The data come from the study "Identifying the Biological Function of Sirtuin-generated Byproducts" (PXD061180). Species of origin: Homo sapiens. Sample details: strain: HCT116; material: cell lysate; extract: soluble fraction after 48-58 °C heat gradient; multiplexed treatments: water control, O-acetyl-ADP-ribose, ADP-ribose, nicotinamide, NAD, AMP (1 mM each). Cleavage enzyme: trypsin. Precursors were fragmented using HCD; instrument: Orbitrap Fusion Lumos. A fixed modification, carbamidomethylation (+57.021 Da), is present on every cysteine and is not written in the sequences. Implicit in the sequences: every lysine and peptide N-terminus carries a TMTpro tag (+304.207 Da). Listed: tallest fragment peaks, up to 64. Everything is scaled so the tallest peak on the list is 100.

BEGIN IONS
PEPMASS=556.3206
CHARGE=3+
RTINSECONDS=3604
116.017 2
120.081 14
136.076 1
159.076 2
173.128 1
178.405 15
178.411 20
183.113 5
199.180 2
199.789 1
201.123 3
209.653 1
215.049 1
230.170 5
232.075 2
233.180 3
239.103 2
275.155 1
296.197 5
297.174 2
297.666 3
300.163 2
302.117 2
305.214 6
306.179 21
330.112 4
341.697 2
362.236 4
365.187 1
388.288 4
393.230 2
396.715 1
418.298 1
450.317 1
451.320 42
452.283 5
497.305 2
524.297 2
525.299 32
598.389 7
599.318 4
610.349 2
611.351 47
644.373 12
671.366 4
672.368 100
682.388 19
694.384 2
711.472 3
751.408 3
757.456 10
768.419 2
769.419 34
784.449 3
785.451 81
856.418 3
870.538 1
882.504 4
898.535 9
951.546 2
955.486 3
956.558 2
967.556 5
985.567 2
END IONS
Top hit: GYFLISACK
Probability: 99%
Modified residues: only the fixed ones
Chemical formula: C65[13C]14H125N13[15N]4O19S
Mass error: -0.6 ppm
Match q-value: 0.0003
Organism: Homo sapiens
Precursor neutral mass: 1665.940 Da
Order not fixed by the main ion series: none
Peaks accounted for: 672.37 [b3]; 785.45 [b4]; 611.35 [y2]; 451.32 [y1]; 769.42 [y4]; 525.30 [b2]; 306.18 [y2²⁺]; 682.39 [y3]; 120.08 [immonium F]; 644.37 [a3]; 757.46 [a4]; 898.54 [b5]; 305.21 [cleaved tag]; 967.56 [b6-H2O]; 183.11 [internal IS-H2O]; 362.24 [b1]; 882.50 [y5]; 297.67 [y2-NH3²⁺]; 751.41 [y4-H2O]; 201.12 [internal IS]; 497.31 [a2]; 985.57 [b6]; 159.08 [internal SA]; 341.70 [y3²⁺]; 232.08 [internal AC]; 870.54 [a5]; 136.08 [immonium Y]; 173.13 [internal IS-CO]